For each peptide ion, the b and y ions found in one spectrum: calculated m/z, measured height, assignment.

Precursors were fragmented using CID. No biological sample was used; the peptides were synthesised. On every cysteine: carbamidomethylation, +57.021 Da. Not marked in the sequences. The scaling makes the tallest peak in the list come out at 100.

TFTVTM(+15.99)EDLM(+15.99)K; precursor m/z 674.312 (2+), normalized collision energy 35
<peaks>
249.123/23 (b2),
294.148/8 (y2),
350.171/14 (b3),
407.232/10 (y3),
449.239/8 (b4),
450.196/11 (y7^2),
499.730/1 (y8^2),
522.259/24 (y4),
550.254/62 (y9^2),
550.287/62 (b5),
651.302/22 (y5),
697.323/4 (b6),
798.337/30 (y6),
826.365/11 (b7),
899.385/100 (y7),
941.392/9 (b8),
998.453/32 (y8),
1054.476/6 (b9),
1099.501/94 (y9),
1201.512/11 (b10)
</peaks>

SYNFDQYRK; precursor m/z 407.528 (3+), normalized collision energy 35
<peaks>
147.113/1 (y1),
251.103/9 (b2),
297.672/2 (y4^2),
303.214/1 (y2),
355.185/1 (y5^2),
365.146/1 (b3),
428.719/7 (y6^2),
466.277/1 (y3),
485.741/100 (y7^2),
512.214/1 (b4),
537.736/1 (b8^2),
567.272/7 (y8^2),
594.336/1 (y4),
627.241/1 (b5),
709.363/1 (y5),
755.299/1 (b6),
856.431/1 (y6)
</peaks>

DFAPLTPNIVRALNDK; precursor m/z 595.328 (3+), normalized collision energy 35
<peaks>
245.137/1 (y4^2),
263.103/13 (b2),
334.140/14 (b3),
358.706/1 (y6^2),
376.183/1 (y3),
431.193/1 (b4),
489.267/1 (y4),
521.804/1 (y9^2),
544.277/1 (b5),
560.304/1 (y5),
570.330/2 (y10^2),
620.854/2 (y11^2),
645.324/1 (b6),
648.359/1 (b12^2),
725.922/100 (y13^2),
761.441/33 (y14^2),
761.922/33 (b14^2),
815.473/1 (y7),
819.436/1 (b15^2),
856.420/1 (b8),
928.557/1 (y8),
1042.600/1 (y9),
1068.572/1 (b10),
1139.653/1 (y10)
</peaks>

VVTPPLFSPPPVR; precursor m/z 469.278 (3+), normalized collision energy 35
<peaks>
137.597/1 (y2^2),
175.119/4 (y1),
186.124/1 (y3^2),
199.144/5 (b2),
234.650/4 (y4^2),
274.187/1 (y2),
283.176/100 (y5^2),
300.192/2 (b3),
326.692/62 (y6^2),
371.240/4 (y3),
397.245/4 (b4),
400.227/9 (y7^2),
456.769/4 (y8^2),
468.293/1 (y4),
494.297/1 (b5),
505.295/2 (y9^2),
553.821/2 (y10^2),
565.346/46 (y5),
604.345/17 (y11^2),
607.381/3 (b6),
652.378/9 (y6),
754.450/4 (b7),
799.446/1 (y7),
841.482/4 (b8),
938.535/1 (b9),
1132.640/1 (b11)
</peaks>

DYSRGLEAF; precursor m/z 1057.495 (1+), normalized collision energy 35
<peaks>
366.130/1 (b3),
366.166/1 (y3),
479.250/1 (y4),
522.231/6 (b4),
536.271/1 (y5),
579.252/2 (b5),
692.336/5 (b6),
692.373/5 (y6),
779.405/4 (y7),
821.379/31 (b7),
892.416/12 (b8),
942.468/100 (y8)
</peaks>

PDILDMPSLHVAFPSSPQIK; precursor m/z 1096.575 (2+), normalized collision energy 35
<peaks>
326.171/4 (b3),
388.255/1 (y3),
439.255/3 (b4),
485.308/18 (y4),
537.303/2 (y10^2),
554.282/19 (b5),
560.279/1 (b10^2),
572.340/8 (y5),
645.332/1 (b12^2),
659.372/3 (y6),
662.375/1 (y12^2),
685.323/12 (b6),
718.866/2 (b13^2),
754.417/6 (y14^2),
756.425/94 (y7),
767.392/3 (b14^2),
782.375/2 (b7),
819.937/34 (y15^2),
854.424/1 (b16^2),
869.407/3 (b8),
877.451/10 (y16^2),
903.493/34 (y8),
933.993/11 (y17^2),
966.980/10 (b18^2),
974.531/57 (y9),
982.491/14 (b9),
990.535/31 (y18^2),
1023.522/12 (b19^2),
1073.599/31 (y10),
1119.550/18 (b10),
1210.658/37 (y11),
1218.619/37 (b11),
1289.656/30 (b12),
1323.742/5 (y12),
1410.774/8 (y13),
1436.724/92 (b13),
1507.827/100 (y14),
1533.777/5 (b14),
1620.809/6 (b15),
1638.867/35 (y15),
1707.841/12 (b16),
1753.894/5 (y16),
1866.978/1 (y17),
1932.952/1 (b18),
1980.062/1 (y18)
</peaks>

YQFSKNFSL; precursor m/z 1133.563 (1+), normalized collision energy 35
<peaks>
366.202/1 (y3),
439.198/11 (b3),
480.245/2 (y4),
526.230/13 (b4),
608.340/19 (y5),
654.325/13 (b5),
695.372/36 (y6),
768.367/47 (b6),
842.441/44 (y7),
915.436/100 (b7),
970.499/1 (y8),
1002.468/62 (b8)
</peaks>

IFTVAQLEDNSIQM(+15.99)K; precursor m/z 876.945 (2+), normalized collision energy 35
<peaks>
261.160/1 (b2),
294.148/13 (y2),
362.207/7 (b3),
422.207/35 (y3),
426.200/1 (y7^2),
461.276/5 (b4),
532.313/11 (b5),
535.291/18 (y4),
547.263/2 (y9^2),
611.293/1 (y10^2),
622.323/30 (y5),
646.811/6 (y11^2),
660.372/20 (b6),
696.345/6 (y12^2),
736.366/28 (y6),
746.869/20 (y13^2),
773.456/31 (b7),
820.403/3 (y14^2),
851.393/56 (y7),
902.498/13 (b8),
980.435/100 (y8),
1017.525/16 (b9),
1093.519/63 (y9),
1131.568/18 (b10),
1218.600/15 (b11),
1221.578/44 (y10),
1292.615/50 (y11),
1331.684/20 (b12),
1391.683/7 (y12),
1459.743/17 (b13),
1492.731/4 (y13),
1606.778/8 (b14)
</peaks>

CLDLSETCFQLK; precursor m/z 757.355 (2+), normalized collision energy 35
<peaks>
260.197/8 (y2),
274.122/11 (b2),
388.255/10 (y3),
389.149/55 (b3),
463.226/3 (y7^2),
502.233/19 (b4),
535.324/8 (y4),
563.284/5 (y9^2),
589.265/16 (b5),
677.340/15 (y11^2),
695.354/34 (y5),
718.308/31 (b6),
796.402/47 (y6),
819.355/12 (b7),
925.445/47 (y7),
979.386/3 (b8),
1012.477/100 (y8),
1125.561/34 (y9),
1126.454/17 (b9),
1240.588/53 (y10),
1254.513/11 (b10),
1353.672/1 (y11),
1367.597/27 (b11)
</peaks>